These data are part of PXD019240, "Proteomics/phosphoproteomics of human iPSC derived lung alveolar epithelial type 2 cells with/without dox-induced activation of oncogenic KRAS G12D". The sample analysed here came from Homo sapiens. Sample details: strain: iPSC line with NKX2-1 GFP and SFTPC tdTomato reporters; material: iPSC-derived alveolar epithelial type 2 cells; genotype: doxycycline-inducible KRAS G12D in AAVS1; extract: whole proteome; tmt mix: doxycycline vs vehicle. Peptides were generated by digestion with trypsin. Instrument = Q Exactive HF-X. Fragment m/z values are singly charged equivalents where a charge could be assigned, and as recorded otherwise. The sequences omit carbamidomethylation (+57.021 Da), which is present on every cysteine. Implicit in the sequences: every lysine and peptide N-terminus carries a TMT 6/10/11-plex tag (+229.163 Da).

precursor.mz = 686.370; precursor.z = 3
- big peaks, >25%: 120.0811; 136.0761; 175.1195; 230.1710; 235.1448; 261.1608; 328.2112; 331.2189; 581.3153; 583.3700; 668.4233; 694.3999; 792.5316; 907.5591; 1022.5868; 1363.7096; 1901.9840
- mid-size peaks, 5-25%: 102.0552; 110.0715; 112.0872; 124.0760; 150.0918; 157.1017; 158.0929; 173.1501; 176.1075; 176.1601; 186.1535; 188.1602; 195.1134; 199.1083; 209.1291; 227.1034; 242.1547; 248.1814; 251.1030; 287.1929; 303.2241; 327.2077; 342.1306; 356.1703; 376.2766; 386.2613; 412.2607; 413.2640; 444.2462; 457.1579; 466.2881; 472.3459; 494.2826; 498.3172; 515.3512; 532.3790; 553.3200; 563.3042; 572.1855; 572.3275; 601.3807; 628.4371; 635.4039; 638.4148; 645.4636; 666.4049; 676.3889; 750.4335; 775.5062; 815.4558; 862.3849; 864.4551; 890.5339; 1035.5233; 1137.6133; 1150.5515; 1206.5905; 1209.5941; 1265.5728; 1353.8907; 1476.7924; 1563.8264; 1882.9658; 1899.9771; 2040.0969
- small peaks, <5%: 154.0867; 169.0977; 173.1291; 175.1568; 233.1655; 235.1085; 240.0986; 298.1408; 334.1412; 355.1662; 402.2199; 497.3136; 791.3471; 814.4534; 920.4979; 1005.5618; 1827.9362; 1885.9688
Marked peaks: 175.1195 y1 +R | 532.3790 y2 +K | 645.4636 y3 +I | 792.5316 y4 +F | 907.5591 y5 +D | 1022.5868 y6 +D | 1137.6133 y7 +D | 1363.7096 y9 +PE | 1476.7924 y10 +L | 1563.8264 y11 +S | 331.2189 b1 +T | 494.2826 b2 +Y | 581.3153 b3 +S | 694.3999 b4 +L | 920.4979 b6 +PE | 1035.5233 b7 +D | 1150.5515 b8 +D | 1265.5728 b9 +D | 158.0929 y1-NH3 | 515.3512 y2-NH3 | 628.4371 y3-NH3 | 775.5062 y4-NH3 | 890.5339 y5-NH3 | 1005.5618 y6-NH3 | 563.3042 b3-H2O | 676.3889 b4-H2O | 303.2241 a1 | 466.2881 a2 | 553.3200 a3 | 666.4049 a4 | 199.1083 internal PE-CO | 227.1034 internal PE | 233.1655 internal FI-CO | 251.1030 internal YS | 261.1608 internal FI | 342.1306 internal PED | 457.1579 internal PEDD | 572.1855 internal PEDDD | 102.0552 imm(E) | 112.0872 imm(R-NH3) | 120.0811 imm(F) | 136.0761 imm(Y) | 230.1710 tag ion
Match: TYSLPEDDDFIKR (almost certain, 99%)
Calculated monoisotopic mass: 2056.0883 Da
Intensity explained: 58%
Order not fixed by the main ion series: P5-E6